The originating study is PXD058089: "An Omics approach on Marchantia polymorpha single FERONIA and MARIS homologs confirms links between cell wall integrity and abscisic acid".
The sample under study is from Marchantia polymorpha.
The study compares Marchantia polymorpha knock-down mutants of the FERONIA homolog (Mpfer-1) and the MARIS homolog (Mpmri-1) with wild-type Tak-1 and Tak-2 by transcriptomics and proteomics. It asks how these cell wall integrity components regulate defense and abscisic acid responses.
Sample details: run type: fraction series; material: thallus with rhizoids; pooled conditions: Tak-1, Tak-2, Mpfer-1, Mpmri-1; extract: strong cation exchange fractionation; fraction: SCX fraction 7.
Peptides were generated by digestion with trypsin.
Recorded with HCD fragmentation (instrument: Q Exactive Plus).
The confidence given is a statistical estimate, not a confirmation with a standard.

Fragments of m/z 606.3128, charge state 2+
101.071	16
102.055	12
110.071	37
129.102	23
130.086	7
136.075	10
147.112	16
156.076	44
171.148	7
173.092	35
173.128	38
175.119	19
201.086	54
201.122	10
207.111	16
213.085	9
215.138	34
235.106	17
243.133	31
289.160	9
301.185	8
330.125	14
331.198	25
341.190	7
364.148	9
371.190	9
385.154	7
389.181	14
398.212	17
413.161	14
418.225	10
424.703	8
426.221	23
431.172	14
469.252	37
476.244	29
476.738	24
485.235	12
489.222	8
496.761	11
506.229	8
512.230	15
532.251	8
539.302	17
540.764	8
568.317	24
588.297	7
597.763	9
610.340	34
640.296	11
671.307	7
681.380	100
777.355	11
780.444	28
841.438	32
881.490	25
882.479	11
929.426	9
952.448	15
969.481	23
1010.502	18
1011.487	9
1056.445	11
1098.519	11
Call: IEQC(cam)LVAGGHK
ID confidence: firm
Modifications: carbamidomethylation on C4
Precursor error: -1.5 ppm
Share of listed intensity explained: 32%
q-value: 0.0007
Annotated peaks:
- 101.071: Q immonium
- 102.055: E immonium
- 110.071: H immonium
- 129.102: y(1)-H2O
- 130.086: y(1)-NH3
- 147.112: y(1)
- 215.138: a(2)
- 243.133: b(2)
- 341.190: y(3)
- 371.190: b(3)
- 398.212: y(4)
- 469.252: y(5)
- 476.738: y(9)-NH3²⁺
- 540.764: y(10)-H2O²⁺
- 568.317: y(6)
- 841.438: y(8)
- 952.448: y(9)-NH3
- 969.481: y(9)
- 1098.519: y(10)